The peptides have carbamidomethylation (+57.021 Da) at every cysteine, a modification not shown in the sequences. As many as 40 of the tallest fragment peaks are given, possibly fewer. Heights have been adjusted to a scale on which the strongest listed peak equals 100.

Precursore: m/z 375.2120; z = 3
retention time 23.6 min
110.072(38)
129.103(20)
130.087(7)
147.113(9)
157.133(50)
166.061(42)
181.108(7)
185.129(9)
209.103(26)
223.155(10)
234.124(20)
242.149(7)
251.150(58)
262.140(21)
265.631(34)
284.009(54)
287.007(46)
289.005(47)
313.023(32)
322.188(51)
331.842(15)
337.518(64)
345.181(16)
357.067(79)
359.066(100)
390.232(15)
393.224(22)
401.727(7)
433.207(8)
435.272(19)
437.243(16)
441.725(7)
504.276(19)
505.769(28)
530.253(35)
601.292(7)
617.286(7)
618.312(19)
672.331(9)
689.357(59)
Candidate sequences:
1) IHAIANNKDK 99%
Mods: none | Formula: C48H82N16O15 | Monoisotopic mass: 1122.6146 Da | Cleavages seen: 9 of 9 | Source protein: Ubiquitin carboxyl-terminal hydrolase isozyme L3 (UCHL3, P15374) | Protein positions: 101-110 | Order not shown by the fragments: none
Fragment matches: imm(H) (110.072), y1-H2O (129.103), y1-NH3 (130.087), y1 (147.113), a2 (223.155), b2 (251.150), y2 (262.140), b3 (322.188), y9³⁺ (337.518), y6²⁺ (345.181), y3 (390.232), internal-HAIA (393.224), y7²⁺ (401.727), b4 (435.272), y8²⁺ (437.243), y4 (504.276), y9²⁺ (505.769), y5-NH3 (601.292), y5 (618.312), y6-NH3 (672.331), y6 (689.357)

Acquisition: Sample origin: Homo sapiens. Fragmentation technique: HCD.